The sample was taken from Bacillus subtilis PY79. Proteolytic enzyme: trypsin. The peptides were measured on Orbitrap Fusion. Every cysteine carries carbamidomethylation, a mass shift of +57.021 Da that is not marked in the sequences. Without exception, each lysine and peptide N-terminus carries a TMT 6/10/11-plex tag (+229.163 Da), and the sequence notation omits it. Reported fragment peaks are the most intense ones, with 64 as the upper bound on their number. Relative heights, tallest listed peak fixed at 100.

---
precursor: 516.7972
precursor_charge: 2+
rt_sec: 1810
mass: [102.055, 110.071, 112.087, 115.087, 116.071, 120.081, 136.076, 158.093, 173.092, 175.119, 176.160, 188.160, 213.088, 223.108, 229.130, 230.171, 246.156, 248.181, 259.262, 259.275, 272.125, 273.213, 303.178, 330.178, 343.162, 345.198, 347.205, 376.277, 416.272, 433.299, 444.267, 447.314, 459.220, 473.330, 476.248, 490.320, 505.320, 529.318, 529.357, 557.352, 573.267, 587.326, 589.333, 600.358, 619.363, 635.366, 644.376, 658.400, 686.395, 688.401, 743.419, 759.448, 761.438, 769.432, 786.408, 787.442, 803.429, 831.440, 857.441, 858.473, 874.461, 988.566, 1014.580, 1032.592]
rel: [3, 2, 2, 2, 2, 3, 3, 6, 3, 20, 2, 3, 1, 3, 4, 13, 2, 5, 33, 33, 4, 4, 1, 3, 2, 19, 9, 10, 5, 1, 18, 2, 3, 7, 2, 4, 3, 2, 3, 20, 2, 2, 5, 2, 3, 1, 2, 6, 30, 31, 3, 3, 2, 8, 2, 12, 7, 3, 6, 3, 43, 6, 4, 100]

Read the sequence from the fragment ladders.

The precursor m/z of 516.7972 at charge 2+ translates to a neutral mass of 1031.580 Da.

y ions read from the C-terminal end; the starting point is water plus a proton (19.018):
y1 175.119: +156.101 = R
y2 246.156: +71.037 = A
y3 347.205: +101.049 = T
y4 476.248: +129.043 = E
y5 589.333: +113.085 = L/I
y6 688.401: +99.068 = V
Delta (MH+ - last y): 344.19 = D with the terminal +229.16

b ladder from the N-terminus, baseline proton = 1.007:
b1 345.198: +344.191 = D with the terminal +229.16
b2 444.267: +99.069 = V
b3 557.352: +113.085 = L/I
b4 686.395: +129.043 = E
b5 787.442: +101.047 = T
b6 858.473: +71.031 = A
Gap from the last b ion to MH+ - H2O: 156.10 = R

DVLETAR is the matched peptide, and its calculated mass is 1031.581 Da. These steps cannot tell L from I.

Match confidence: 99%
Interpreted peaks: 175.119 = y1; 246.156 = y2; 347.205 = y3; 476.248 = y4; 589.333 = y5; 688.401 = y6; 345.198 = b1; 444.267 = b2; 557.352 = b3; 686.395 = b4; 787.442 = b5; 858.473 = b6; 158.093 = y1-NH3; 229.130 = y2-NH3; 330.178 = y3-NH3; 459.220 = y4-NH3; 769.432 = b5-H2O; 416.272 = a2; 529.357 = a3; 658.400 = a4; 759.448 = a5; 1032.592 = p; 102.055 = immonium E; 112.087 = immonium R-NH3; 230.171 = intact tag